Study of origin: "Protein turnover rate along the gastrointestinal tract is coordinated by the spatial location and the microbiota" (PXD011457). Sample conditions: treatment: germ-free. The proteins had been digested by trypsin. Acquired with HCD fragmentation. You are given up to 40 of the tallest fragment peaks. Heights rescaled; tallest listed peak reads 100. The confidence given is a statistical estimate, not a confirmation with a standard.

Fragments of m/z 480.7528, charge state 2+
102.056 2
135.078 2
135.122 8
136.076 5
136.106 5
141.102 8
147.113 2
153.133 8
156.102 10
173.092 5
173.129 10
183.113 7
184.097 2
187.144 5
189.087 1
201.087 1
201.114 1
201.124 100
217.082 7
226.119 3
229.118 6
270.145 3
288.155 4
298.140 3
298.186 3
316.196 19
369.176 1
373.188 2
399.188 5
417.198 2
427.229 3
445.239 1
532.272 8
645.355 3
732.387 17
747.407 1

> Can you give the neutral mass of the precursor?
Taking the proton mass 1.00728 off the m/z and then multiplying by 2 gives 959.491 Da.

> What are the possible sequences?
DISLSEYK(+6)
Certainty: 99%

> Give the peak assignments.
a(2) 201.124
y(2) 316.196
y(6) 732.387
y(4) 532.272
y(1)-H2O 135.122
y(1) 153.133
int. SE 217.082
b(2) 229.118
Imm-Y 136.076
y(1)-NH3 136.106
a(3) 288.155
y(3)-H2O 427.229
y(2)-H2O 298.186
b(3)-H2O 298.140
y(5) 645.355
int. SLSE 417.198
Imm-E 102.056
y(3) 445.239
int. SE-CO 189.087

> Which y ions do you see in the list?
y1, y2, y3, y4, y5 and y6.

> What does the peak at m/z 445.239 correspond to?
The m/z 445.239 peak is y(3), meaning the last 3 residues (EYK), charge 1+.